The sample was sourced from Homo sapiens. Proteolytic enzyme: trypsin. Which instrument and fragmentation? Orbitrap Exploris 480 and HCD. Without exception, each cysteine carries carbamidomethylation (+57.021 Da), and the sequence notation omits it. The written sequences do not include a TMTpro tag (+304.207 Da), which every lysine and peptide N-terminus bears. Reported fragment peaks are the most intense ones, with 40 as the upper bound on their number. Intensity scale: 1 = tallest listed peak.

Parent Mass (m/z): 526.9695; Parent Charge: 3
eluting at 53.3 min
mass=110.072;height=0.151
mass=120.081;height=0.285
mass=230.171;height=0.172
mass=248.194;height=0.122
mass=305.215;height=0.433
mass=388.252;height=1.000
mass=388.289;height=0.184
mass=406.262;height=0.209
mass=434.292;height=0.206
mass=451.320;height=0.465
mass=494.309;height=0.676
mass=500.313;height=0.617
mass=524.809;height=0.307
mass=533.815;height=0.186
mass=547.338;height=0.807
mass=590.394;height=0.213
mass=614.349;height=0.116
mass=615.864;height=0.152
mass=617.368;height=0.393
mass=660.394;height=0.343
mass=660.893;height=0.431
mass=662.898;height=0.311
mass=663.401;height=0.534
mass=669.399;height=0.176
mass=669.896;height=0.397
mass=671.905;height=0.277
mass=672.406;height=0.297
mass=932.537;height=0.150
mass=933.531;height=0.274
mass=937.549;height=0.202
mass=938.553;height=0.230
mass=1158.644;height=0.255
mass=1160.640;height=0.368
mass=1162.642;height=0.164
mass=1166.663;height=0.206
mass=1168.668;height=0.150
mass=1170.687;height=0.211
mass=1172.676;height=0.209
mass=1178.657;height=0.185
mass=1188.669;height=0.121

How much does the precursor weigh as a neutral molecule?
1577.887 Da, where the mass equals 3 times (m/z − 1.00728).

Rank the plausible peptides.
T[Phospho]PEFLRK - 0.98

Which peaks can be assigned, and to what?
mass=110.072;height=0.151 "n/a"
mass=120.081;height=0.285 "immonium F"
mass=230.171;height=0.172 "n/a"
mass=248.194;height=0.122 "n/a"
mass=305.215;height=0.433 "whole tag"
mass=388.252;height=1.000 "n/a"
mass=388.289;height=0.184 "n/a"
mass=406.262;height=0.209 "n/a"
mass=434.292;height=0.206 "y4++"
mass=451.320;height=0.465 "y1"
mass=494.309;height=0.676 "prec-H3PO4+++"
mass=500.313;height=0.617 "n/a"
mass=524.809;height=0.307 "n/a"
mass=533.815;height=0.186 "n/a"
mass=547.338;height=0.807 "y6++"
mass=590.394;height=0.213 "y2-NH3"
mass=614.349;height=0.116 "b3-H3PO4"
mass=615.864;height=0.152 "n/a"
mass=617.368;height=0.393 "n/a"
mass=660.394;height=0.343 "n/a"
mass=660.893;height=0.431 "n/a"
mass=662.898;height=0.311 "n/a"
mass=663.401;height=0.534 "n/a"
mass=669.399;height=0.176 "n/a"
mass=669.896;height=0.397 "n/a"
mass=671.905;height=0.277 "n/a"
mass=672.406;height=0.297 "n/a"
mass=932.537;height=0.150 "n/a"
mass=933.531;height=0.274 "n/a"
mass=937.549;height=0.202 "n/a"
mass=938.553;height=0.230 "n/a"
mass=1158.644;height=0.255 "n/a"
mass=1160.640;height=0.368 "n/a"
mass=1162.642;height=0.164 "n/a"
mass=1166.663;height=0.206 "n/a"
mass=1168.668;height=0.150 "n/a"
mass=1170.687;height=0.211 "n/a"
mass=1172.676;height=0.209 "n/a"
mass=1178.657;height=0.185 "n/a"
mass=1188.669;height=0.121 "n/a"

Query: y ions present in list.
y1, y4 and y6.